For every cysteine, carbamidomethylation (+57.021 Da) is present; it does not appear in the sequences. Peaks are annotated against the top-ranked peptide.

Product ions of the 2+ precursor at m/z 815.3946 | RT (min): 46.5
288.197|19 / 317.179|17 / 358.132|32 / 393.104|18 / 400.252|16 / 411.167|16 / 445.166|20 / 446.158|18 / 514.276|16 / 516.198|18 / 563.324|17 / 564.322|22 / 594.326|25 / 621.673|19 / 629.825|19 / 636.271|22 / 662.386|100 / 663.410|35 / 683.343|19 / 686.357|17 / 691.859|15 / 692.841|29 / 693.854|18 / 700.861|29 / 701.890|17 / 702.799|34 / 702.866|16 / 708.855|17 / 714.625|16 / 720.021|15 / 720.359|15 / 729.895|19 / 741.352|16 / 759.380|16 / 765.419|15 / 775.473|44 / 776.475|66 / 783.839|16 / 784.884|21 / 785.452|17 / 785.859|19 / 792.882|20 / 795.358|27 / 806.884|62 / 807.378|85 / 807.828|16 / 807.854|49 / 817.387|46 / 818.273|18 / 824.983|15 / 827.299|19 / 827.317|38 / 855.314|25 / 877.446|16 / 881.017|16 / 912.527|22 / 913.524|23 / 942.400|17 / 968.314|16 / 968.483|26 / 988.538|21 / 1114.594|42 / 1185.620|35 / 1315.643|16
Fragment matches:
- y2 +LR, 288.197
- y4 +QF, 563.324
- y5 +V, 662.386
- y6 +I, 775.473
- y7 +H, 912.527
- y8(2+) +D, 514.276
- y9 +S, 1114.594
- y10 +A, 1185.620
- y12(2+) +QS, 700.861
- b3 +NDQ, 358.132
- b4 +S, 445.166
- b5 +A, 516.198
- b8 +SDH, 855.314
- y12-18(2+), 691.859
- a8, 827.317
- prec-17(2+), 806.884
- y7 13C, 913.524
Sequence: NDQSASDHIVQFLR, very strong
Mods: none | Molecular formula: C69H108N22O24 | Theoretical neutral mass: 1628.7907 Da | Error: -9.8 ppm | Share of listed intensity explained: 34% | Residues the ladder does not order: N1-D2, Q11-F12, L13-R14

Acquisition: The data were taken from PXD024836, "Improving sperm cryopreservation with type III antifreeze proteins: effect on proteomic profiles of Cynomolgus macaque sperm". Experimental condition: organism: Macaca fascicularis; material: sperm. Enzymatic digestion was performed using trypsin. Instrument of acquisition: timsTOF Pro.